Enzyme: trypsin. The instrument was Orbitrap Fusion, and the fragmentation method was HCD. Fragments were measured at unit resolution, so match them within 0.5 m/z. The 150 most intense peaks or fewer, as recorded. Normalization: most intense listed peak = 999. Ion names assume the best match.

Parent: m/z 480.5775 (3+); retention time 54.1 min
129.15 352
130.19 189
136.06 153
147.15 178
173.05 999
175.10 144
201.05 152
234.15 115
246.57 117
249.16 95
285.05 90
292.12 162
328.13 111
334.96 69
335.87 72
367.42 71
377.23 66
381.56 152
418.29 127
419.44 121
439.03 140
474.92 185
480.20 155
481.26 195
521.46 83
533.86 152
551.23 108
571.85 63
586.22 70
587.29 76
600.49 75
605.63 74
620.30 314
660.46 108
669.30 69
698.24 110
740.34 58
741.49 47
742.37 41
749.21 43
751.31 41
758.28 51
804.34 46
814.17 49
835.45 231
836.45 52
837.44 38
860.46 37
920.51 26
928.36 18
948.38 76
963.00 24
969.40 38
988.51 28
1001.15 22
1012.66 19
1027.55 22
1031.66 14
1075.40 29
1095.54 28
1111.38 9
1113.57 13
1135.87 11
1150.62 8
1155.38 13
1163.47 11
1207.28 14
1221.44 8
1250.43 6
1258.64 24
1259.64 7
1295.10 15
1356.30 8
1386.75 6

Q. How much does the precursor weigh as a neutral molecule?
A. The value is 1438.711 Da, the product of (m/z − 1.00728) and 3.

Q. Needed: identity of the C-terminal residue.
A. Lysine (K)

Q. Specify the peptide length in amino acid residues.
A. A total of 13 residues.

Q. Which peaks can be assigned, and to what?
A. 129.15 (y1-H2O+) | 147.15 (y1+) | 173.05 (a2+) | 201.05 (b2+) | 234.15 (y2+) | 246.57 (b5++) | 418.29 (y7++ or y4-H2O+) | 551.23 (y5+) | 587.29 (b6-H2O+) | 620.30 (y11++) | 698.24 (y6+) | 835.45 (y7+) | 836.45 (y7+ isotope) | 948.38 (y8+) | 1095.54 (y9+)

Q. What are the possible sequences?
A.
1. SLSGFLHFDTTSK (99%)